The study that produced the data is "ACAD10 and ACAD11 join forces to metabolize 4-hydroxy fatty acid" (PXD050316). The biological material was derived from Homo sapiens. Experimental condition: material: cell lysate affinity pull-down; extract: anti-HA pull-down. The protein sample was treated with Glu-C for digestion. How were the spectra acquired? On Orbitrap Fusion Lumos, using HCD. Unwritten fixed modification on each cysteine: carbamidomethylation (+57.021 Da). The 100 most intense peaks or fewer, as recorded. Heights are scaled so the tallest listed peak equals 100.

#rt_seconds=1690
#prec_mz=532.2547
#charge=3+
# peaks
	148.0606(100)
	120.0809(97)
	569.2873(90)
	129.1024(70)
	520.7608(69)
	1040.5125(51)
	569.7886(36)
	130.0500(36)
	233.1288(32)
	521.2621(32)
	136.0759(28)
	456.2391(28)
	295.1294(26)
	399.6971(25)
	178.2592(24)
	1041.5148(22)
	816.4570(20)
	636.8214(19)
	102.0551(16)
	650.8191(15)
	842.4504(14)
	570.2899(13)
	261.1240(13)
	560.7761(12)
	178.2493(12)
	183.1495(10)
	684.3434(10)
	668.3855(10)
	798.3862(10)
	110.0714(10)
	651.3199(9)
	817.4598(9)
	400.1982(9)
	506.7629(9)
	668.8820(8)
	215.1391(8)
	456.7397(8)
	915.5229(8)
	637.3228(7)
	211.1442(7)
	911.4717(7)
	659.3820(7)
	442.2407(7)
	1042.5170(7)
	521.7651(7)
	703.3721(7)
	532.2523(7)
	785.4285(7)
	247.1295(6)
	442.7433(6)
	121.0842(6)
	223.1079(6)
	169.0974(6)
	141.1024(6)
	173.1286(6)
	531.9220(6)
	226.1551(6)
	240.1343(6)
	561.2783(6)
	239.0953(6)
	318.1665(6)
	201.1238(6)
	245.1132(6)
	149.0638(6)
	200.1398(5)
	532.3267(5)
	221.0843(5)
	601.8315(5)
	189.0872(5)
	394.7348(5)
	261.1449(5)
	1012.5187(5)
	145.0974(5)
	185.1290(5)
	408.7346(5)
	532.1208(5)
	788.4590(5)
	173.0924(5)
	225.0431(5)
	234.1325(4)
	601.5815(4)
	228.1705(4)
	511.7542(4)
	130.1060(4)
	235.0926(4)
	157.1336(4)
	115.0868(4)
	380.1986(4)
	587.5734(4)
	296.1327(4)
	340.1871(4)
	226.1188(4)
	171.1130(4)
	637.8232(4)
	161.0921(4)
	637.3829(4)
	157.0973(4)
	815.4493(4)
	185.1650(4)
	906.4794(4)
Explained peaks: 102.0551 imm. E, 110.0714 imm. H, 120.0809 imm. F, 121.0842 imm. F isotope, 130.0500 y(1)-H2O, 136.0759 imm. Y, 148.0606 y(1), 149.0638 y(1) isotope, 161.0921 a(2), 189.0872 b(2), 233.1288 internal PY-CO, 234.1325 internal PY-CO isotope, 261.1240 internal PY, 295.1294 y(2), 296.1327 y(2) isotope, 340.1871 internal LEP, 399.6971 b(7)++, 400.1982 b(7)++ isotope, 456.2391 b(8)++, 456.7397 b(8)++ isotope, 511.7542 b(9)-H2O++, 520.7608 b(9)++, 521.2621 b(9)++ isotope, 521.7651 b(9)++ 2nd isotope, 532.2523 p+++, 560.7761 b(10)-NH3++, 561.2783 b(10)-NH3++ isotope, 569.2873 b(10)++, 569.7886 b(10)++ isotope, 570.2899 b(10)++ 2nd isotope, 650.8191 b(11)++, 651.3199 b(11)++ isotope, 684.3434 b(6), 798.3862 b(7), 911.4717 b(8), 1012.5187 a(9), 1040.5125 b(9), 1041.5148 b(9) isotope, 1042.5170 b(9) 2nd isotope
Hits:
- TSTRTHNLEPYFE - secure, 99%
Mods: none; Chemical formula: C70H103N19O24; Precursor mass error: -0.0 ppm; Source protein: Keratin, type II cytoskeletal 1 (KRT1, P04264); Location: 220-232; Taxon: Homo sapiens; Precursor neutral mass: 1593.742 Da; Peptide ends: one end was not made by the enzyme; Order not fixed by the main ion series: T1-S2, T3-H6